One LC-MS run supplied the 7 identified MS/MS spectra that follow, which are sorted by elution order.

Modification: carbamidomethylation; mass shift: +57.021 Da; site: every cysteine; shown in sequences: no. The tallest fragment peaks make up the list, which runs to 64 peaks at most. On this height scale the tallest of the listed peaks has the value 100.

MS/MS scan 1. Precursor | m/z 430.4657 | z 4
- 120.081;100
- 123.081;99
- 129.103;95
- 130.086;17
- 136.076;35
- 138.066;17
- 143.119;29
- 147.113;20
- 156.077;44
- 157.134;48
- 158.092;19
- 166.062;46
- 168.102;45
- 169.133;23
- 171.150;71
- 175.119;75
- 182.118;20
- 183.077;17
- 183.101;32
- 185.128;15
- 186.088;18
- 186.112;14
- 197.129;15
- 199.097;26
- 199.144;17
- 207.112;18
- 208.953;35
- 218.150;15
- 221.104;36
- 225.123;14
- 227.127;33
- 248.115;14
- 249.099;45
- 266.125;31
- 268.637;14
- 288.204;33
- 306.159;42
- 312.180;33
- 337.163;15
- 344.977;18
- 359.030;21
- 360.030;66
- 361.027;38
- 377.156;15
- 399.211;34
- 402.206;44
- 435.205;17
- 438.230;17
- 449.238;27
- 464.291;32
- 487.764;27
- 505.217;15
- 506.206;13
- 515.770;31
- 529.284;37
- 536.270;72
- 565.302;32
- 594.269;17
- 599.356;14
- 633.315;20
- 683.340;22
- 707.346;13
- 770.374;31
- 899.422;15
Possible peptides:
1. LAQHQELESFSHRH, 99%
Precursor mass error: +3.0 ppm | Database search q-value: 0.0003 | Source protein: Zinc transporter ZitB (zitB, A0A0K2GFU5)
What each peak is:
- 120.081;100 immonium F
- 123.081;99 ?
- 129.103;95 ?
- 130.086;17 ?
- 136.076;35 ?
- 138.066;17 y1-H2O
- 143.119;29 ?
- 147.113;20 ?
- 156.077;44 y1
- 157.134;48 a2
- 158.092;19 ?
- 166.062;46 ?
- 168.102;45 ?
- 169.133;23 ?
- 171.150;71 ?
- 175.119;75 ?
- 182.118;20 ?
- 183.077;17 ?
- 183.101;32 ?
- 185.128;15 b2
- 186.088;18 ?
- 186.112;14 ?
- 197.129;15 ?
- 199.097;26 ?
- 199.144;17 ?
- 207.112;18 ?
- 208.953;35 ?
- 218.150;15 ?
- 221.104;36 ?
- 225.123;14 y3++
- 227.127;33 ?
- 248.115;14 ?
- 249.099;45 ?
- 266.125;31 ?
- 268.637;14 y4++
- 288.204;33 ?
- 306.159;42 ?
- 312.180;33 y2
- 337.163;15 int. AQH
- 344.977;18 ?
- 359.030;21 ?
- 360.030;66 ?
- 361.027;38 ?
- 377.156;15 ?
- 399.211;34 ?
- 402.206;44 b7-NH3++
- 435.205;17 ?
- 438.230;17 ?
- 449.238;27 y3
- 464.291;32 ?
- 487.764;27 ?
- 505.217;15 ?
- 506.206;13 ?
- 515.770;31 ?
- 529.284;37 ?
- 536.270;72 y4
- 565.302;32 ?
- 594.269;17 ?
- 599.356;14 ?
- 633.315;20 ?
- 683.340;22 y5
- 707.346;13 b6
- 770.374;31 y6
- 899.422;15 y7

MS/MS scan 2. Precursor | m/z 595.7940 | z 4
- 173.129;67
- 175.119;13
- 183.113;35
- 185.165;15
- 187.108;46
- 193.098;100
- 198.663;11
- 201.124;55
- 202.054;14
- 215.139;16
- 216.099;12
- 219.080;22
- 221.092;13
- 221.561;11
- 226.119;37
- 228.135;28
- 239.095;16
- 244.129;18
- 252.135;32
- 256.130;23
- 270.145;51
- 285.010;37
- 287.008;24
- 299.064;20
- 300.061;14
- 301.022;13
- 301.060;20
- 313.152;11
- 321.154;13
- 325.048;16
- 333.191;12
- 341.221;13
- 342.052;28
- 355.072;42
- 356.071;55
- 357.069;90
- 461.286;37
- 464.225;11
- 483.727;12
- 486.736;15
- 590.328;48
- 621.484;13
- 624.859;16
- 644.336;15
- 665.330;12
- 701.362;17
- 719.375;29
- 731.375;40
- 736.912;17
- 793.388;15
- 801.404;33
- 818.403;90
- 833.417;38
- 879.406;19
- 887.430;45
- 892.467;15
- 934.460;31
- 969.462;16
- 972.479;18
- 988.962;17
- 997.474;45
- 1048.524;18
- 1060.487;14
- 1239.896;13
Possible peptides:
1. LSSVGYGDSRPAAANTNEEGRTK, 90%
Precursor mass error: +2.3 ppm | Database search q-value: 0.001 | Source protein: OmpA-like domain-containing protein (NITMOv2_0169, A0A0K2G6X2)
What each peak is:
- 173.129;67 a2
- 175.119;13 ?
- 183.113;35 b2-H2O
- 185.165;15 ?
- 187.108;46 ?
- 193.098;100 ?
- 198.663;11 ?
- 201.124;55 b2
- 202.054;14 ?
- 215.139;16 ?
- 216.099;12 ?
- 219.080;22 ?
- 221.092;13 ?
- 221.561;11 ?
- 226.119;37 int. SVG-H2O
- 228.135;28 ?
- 239.095;16 ?
- 244.129;18 int. SVG
- 252.135;32 ?
- 256.130;23 ?
- 270.145;51 b3-H2O
- 285.010;37 ?
- 287.008;24 ?
- 299.064;20 ?
- 300.061;14 ?
- 301.022;13 ?
- 301.060;20 ?
- 313.152;11 ?
- 321.154;13 ?
- 325.048;16 ?
- 333.191;12 ?
- 341.221;13 ?
- 342.052;28 ?
- 355.072;42 ?
- 356.071;55 ?
- 357.069;90 ?
- 461.286;37 y4
- 464.225;11 ?
- 483.727;12 ?
- 486.736;15 ?
- 590.328;48 y5
- 621.484;13 ?
- 624.859;16 ?
- 644.336;15 ?
- 665.330;12 ?
- 701.362;17 y6-H2O
- 719.375;29 y6
- 731.375;40 ?
- 736.912;17 ?
- 793.388;15 ?
- 801.404;33 y15++
- 818.403;90 ?
- 833.417;38 y7
- 879.406;19 ?
- 887.430;45 y17++
- 892.467;15 ?
- 934.460;31 y8
- 969.462;16 ?
- 972.479;18 ?
- 988.962;17 b20++
- 997.474;45 y19++
- 1048.524;18 ?
- 1060.487;14 ?
- 1239.896;13 ?

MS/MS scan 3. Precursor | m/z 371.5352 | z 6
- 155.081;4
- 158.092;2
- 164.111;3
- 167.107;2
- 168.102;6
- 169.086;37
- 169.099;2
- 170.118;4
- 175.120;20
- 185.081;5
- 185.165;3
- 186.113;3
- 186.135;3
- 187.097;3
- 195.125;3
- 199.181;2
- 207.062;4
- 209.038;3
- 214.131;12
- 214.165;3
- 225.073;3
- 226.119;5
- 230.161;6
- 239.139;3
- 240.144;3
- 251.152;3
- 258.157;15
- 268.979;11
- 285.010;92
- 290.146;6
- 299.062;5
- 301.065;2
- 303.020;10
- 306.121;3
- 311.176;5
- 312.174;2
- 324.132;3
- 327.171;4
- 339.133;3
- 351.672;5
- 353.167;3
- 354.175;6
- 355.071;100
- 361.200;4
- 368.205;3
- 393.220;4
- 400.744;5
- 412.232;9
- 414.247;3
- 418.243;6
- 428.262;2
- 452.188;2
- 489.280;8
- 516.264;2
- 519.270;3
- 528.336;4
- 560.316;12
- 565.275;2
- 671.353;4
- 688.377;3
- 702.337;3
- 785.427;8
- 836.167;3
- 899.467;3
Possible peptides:
1. RTPGVGEHQLHINPQAAKDR, 99%
Precursor mass error: +2.4 ppm | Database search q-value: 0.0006
What each peak is:
- 155.081;4 ?
- 158.092;2 y1-NH3
- 164.111;3 ?
- 167.107;2 ?
- 168.102;6 ?
- 169.086;37 ?
- 169.099;2 ?
- 170.118;4 ?
- 175.120;20 y1
- 185.081;5 ?
- 185.165;3 ?
- 186.113;3 ?
- 186.135;3 ?
- 187.097;3 ?
- 195.125;3 ?
- 199.181;2 ?
- 207.062;4 ?
- 209.038;3 ?
- 214.131;12 ?
- 214.165;3 ?
- 225.073;3 ?
- 226.119;5 ?
- 230.161;6 a2
- 239.139;3 ?
- 240.144;3 b2-H2O
- 251.152;3 ?
- 258.157;15 b2
- 268.979;11 ?
- 285.010;92 ?
- 290.146;6 y2
- 299.062;5 ?
- 301.065;2 ?
- 303.020;10 ?
- 306.121;3 int. GEH-H2O
- 311.176;5 ?
- 312.174;2 ?
- 324.132;3 int. GEH
- 327.171;4 ?
- 339.133;3 ?
- 351.672;5 ?
- 353.167;3 ?
- 354.175;6 ?
- 355.071;100 ?
- 361.200;4 ?
- 368.205;3 ?
- 393.220;4 y7++
- 400.744;5 ?
- 412.232;9 b4
- 414.247;3 ?
- 418.243;6 y3
- 428.262;2 ?
- 452.188;2 int. GEHQ
- 489.280;8 y4
- 516.264;2 ?
- 519.270;3 ?
- 528.336;4 ?
- 560.316;12 y5
- 565.275;2 ?
- 671.353;4 y6-NH3
- 688.377;3 y6
- 702.337;3 ?
- 785.427;8 y7
- 836.167;3 ?
- 899.467;3 y8

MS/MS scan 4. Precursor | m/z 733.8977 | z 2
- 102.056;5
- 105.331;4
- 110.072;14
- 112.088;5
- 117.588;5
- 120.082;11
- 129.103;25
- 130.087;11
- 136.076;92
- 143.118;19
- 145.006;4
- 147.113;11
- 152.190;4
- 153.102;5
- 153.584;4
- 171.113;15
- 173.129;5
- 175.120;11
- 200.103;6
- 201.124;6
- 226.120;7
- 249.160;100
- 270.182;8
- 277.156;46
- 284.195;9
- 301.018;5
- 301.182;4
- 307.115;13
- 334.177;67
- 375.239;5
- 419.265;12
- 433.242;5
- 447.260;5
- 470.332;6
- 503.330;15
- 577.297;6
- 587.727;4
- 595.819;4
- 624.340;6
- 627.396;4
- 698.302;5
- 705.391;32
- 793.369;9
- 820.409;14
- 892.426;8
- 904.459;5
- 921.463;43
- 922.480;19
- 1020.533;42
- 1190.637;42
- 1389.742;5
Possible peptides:
1. YIGIVTDSDLSRK, 99%
Precursor mass error: +2.2 ppm | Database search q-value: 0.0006 | Source protein: CBS domain-containing protein (NITMOv2_1283, A0A0K2G9R5)
What each peak is:
- 102.056;5 ?
- 105.331;4 ?
- 110.072;14 ?
- 112.088;5 immonium R-NH3
- 117.588;5 ?
- 120.082;11 ?
- 129.103;25 y1-H2O
- 130.087;11 y1-NH3
- 136.076;92 immonium Y
- 143.118;19 int. IG-CO
- 145.006;4 ?
- 147.113;11 y1
- 152.190;4 ?
- 153.102;5 ?
- 153.584;4 ?
- 171.113;15 int. IG
- 173.129;5 int. VT-CO
- 175.120;11 ?
- 200.103;6 ?
- 201.124;6 int. VT
- 226.120;7 ?
- 249.160;100 a2
- 270.182;8 int. GIV
- 277.156;46 b2
- 284.195;9 int. IGI
- 301.018;5 ?
- 301.182;4 ?
- 307.115;13 ?
- 334.177;67 b3
- 375.239;5 ?
- 419.265;12 a4
- 433.242;5 ?
- 447.260;5 b4
- 470.332;6 ?
- 503.330;15 y4
- 577.297;6 ?
- 587.727;4 ?
- 595.819;4 y11++
- 624.340;6 ?
- 627.396;4 ?
- 698.302;5 ?
- 705.391;32 y6
- 793.369;9 ?
- 820.409;14 y7
- 892.426;8 ?
- 904.459;5 ?
- 921.463;43 y8
- 922.480;19 ?
- 1020.533;42 y9
- 1190.637;42 y11
- 1389.742;5 ?

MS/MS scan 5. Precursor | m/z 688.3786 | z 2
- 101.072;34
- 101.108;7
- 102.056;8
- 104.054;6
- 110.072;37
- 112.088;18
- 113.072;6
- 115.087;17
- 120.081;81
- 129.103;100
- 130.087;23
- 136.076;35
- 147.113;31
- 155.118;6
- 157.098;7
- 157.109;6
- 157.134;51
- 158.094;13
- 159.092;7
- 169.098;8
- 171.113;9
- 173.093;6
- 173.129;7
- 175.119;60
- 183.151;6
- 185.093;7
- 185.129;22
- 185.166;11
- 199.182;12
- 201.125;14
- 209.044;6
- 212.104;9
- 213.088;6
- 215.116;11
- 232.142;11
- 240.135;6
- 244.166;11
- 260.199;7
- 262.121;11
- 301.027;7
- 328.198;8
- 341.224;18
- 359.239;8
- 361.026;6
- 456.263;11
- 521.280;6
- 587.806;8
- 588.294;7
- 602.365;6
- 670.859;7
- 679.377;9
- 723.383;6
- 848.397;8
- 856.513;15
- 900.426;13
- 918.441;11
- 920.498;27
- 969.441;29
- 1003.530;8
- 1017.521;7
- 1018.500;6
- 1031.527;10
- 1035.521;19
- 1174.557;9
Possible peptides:
1. AIRDGGGFGSIIGR, 99%
Precursor mass error: +4.2 ppm | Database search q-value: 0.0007 | Source protein: fructose-bisphosphate aldolase (fbaB, A0A0K2GFX6)
What each peak is:
- 101.072;34 ?
- 101.108;7 ?
- 102.056;8 ?
- 104.054;6 ?
- 110.072;37 ?
- 112.088;18 immonium R-NH3
- 113.072;6 ?
- 115.087;17 ?
- 120.081;81 immonium F
- 129.103;100 ?
- 130.087;23 ?
- 136.076;35 ?
- 147.113;31 ?
- 155.118;6 ?
- 157.098;7 ?
- 157.109;6 y1-H2O
- 157.134;51 a2
- 158.094;13 y1-NH3
- 159.092;7 ?
- 169.098;8 ?
- 171.113;9 int. IG
- 173.093;6 ?
- 173.129;7 int. SI-CO
- 175.119;60 y1
- 183.151;6 ?
- 185.093;7 ?
- 185.129;22 b2
- 185.166;11 ?
- 199.182;12 ?
- 201.125;14 int. SI
- 209.044;6 ?
- 212.104;9 ?
- 213.088;6 ?
- 215.116;11 y2-NH3
- 232.142;11 y2
- 240.135;6 ?
- 244.166;11 ?
- 260.199;7 ?
- 262.121;11 int. GGF
- 301.027;7 ?
- 328.198;8 y3-NH3
- 341.224;18 b3
- 359.239;8 ?
- 361.026;6 ?
- 456.263;11 b4
- 521.280;6 ?
- 587.806;8 y12-NH3++
- 588.294;7 ?
- 602.365;6 y6
- 670.859;7 ?
- 679.377;9 prec-H2O++
- 723.383;6 ?
- 848.397;8 ?
- 856.513;15 ?
- 900.426;13 b10-H2O
- 918.441;11 b10
- 920.498;27 y10
- 969.441;29 ?
- 1003.530;8 a11
- 1017.521;7 y11-H2O
- 1018.500;6 y11-NH3
- 1031.527;10 b11
- 1035.521;19 y11
- 1174.557;9 ?

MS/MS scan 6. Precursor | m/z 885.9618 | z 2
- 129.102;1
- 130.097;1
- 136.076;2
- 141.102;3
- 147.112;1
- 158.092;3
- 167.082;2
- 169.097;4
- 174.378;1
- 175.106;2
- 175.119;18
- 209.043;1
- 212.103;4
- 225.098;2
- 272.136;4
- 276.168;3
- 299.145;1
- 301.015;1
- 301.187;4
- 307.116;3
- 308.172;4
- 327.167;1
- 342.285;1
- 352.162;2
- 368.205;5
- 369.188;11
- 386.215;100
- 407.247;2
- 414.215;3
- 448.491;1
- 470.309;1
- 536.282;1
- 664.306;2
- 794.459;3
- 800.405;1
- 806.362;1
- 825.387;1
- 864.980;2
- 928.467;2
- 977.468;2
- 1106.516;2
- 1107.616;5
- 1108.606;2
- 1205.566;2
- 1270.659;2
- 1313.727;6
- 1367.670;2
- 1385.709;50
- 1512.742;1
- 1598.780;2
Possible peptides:
1. AGIPARVEAIEYDPNR, 90%
Precursor mass error: +1.7 ppm | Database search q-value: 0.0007 | Source protein: Large ribosomal subunit protein uL2 (rplB, A0A0K2GAK5)
What each peak is:
- 129.102;1 ?
- 130.097;1 ?
- 136.076;2 immonium Y
- 141.102;3 int. PA-CO
- 147.112;1 ?
- 158.092;3 y1-NH3
- 167.082;2 ?
- 169.097;4 int. PA
- 174.378;1 ?
- 175.106;2 ?
- 175.119;18 y1
- 209.043;1 ?
- 212.103;4 int. PN
- 225.098;2 ?
- 272.136;4 y2-NH3
- 276.168;3 ?
- 299.145;1 ?
- 301.015;1 ?
- 301.187;4 ?
- 307.116;3 ?
- 308.172;4 ?
- 327.167;1 ?
- 342.285;1 ?
- 352.162;2 ?
- 368.205;5 y3-H2O
- 369.188;11 y3-NH3
- 386.215;100 y3
- 407.247;2 ?
- 414.215;3 ?
- 448.491;1 ?
- 470.309;1 ?
- 536.282;1 ?
- 664.306;2 y5
- 794.459;3 b8
- 800.405;1 ?
- 806.362;1 ?
- 825.387;1 ?
- 864.980;2 ?
- 928.467;2 ?
- 977.468;2 y8
- 1106.516;2 y9
- 1107.616;5 b11
- 1108.606;2 ?
- 1205.566;2 y10
- 1270.659;2 ?
- 1313.727;6 ?
- 1367.670;2 ?
- 1385.709;50 b13
- 1512.742;1 y13-NH3
- 1598.780;2 ?

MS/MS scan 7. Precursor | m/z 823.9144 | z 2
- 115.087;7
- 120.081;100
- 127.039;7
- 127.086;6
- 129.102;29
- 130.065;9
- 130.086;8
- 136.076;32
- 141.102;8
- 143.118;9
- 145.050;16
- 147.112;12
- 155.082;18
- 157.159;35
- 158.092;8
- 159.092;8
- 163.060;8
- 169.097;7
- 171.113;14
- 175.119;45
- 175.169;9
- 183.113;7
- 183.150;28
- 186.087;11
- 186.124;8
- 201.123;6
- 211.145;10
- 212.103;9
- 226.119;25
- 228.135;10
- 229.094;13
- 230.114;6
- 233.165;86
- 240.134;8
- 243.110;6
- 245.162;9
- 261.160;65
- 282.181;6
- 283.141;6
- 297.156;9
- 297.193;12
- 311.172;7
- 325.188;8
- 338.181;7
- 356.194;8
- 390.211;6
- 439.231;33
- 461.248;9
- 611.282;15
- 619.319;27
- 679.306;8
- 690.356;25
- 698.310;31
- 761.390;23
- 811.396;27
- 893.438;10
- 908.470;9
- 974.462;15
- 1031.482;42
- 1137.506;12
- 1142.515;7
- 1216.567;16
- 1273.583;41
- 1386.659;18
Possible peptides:
1. LFLGGQGYLSGDTYR, 99%
Precursor mass error: +2.6 ppm | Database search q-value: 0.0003 | Source protein: Probable inorganic carbon transporter subunit DabA (dabA, A0A0K2GK39)
What each peak is:
- 115.087;7 ?
- 120.081;100 immonium F
- 127.039;7 ?
- 127.086;6 ?
- 129.102;29 ?
- 130.065;9 ?
- 130.086;8 ?
- 136.076;32 immonium Y
- 141.102;8 ?
- 143.118;9 int. LG-CO
- 145.050;16 ?
- 147.112;12 ?
- 155.082;18 ?
- 157.159;35 ?
- 158.092;8 y1-NH3
- 159.092;8 ?
- 163.060;8 ?
- 169.097;7 ?
- 171.113;14 int. LG
- 175.119;45 y1
- 175.169;9 ?
- 183.113;7 int. LS-H2O
- 183.150;28 ?
- 186.087;11 int. GQ
- 186.124;8 ?
- 201.123;6 int. LS
- 211.145;10 ?
- 212.103;9 ?
- 226.119;25 ?
- 228.135;10 int. LGG
- 229.094;13 ?
- 230.114;6 ?
- 233.165;86 a2
- 240.134;8 ?
- 243.110;6 int. GGQ
- 245.162;9 ?
- 261.160;65 b2
- 282.181;6 ?
- 283.141;6 ?
- 297.156;9 ?
- 297.193;12 ?
- 311.172;7 ?
- 325.188;8 ?
- 338.181;7 y2
- 356.194;8 int. LGGQ
- 390.211;6 ?
- 439.231;33 y3
- 461.248;9 ?
- 611.282;15 y5
- 619.319;27 ?
- 679.306;8 ?
- 690.356;25 ?
- 698.310;31 y6
- 761.390;23 ?
- 811.396;27 y7
- 893.438;10 ?
- 908.470;9 ?
- 974.462;15 y8
- 1031.482;42 y9
- 1137.506;12 ?
- 1142.515;7 y10-NH3
- 1216.567;16 y11
- 1273.583;41 y12
- 1386.659;18 y13

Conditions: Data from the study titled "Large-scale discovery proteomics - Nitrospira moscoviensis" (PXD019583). Biological source: Nitrospira moscoviensis. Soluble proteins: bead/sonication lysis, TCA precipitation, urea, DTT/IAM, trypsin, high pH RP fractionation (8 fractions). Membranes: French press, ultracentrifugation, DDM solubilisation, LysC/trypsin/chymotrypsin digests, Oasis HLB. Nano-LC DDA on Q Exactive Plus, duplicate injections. Sample details: strain: M-1; genome: NZ_CP011801.1; material: cells; medium: NOB mineral salts medium with nitrite; setting: membrane bioreactor, steady state; extract: membrane protein fraction (DDM solubilised). Digestion of the proteins employed trypsin.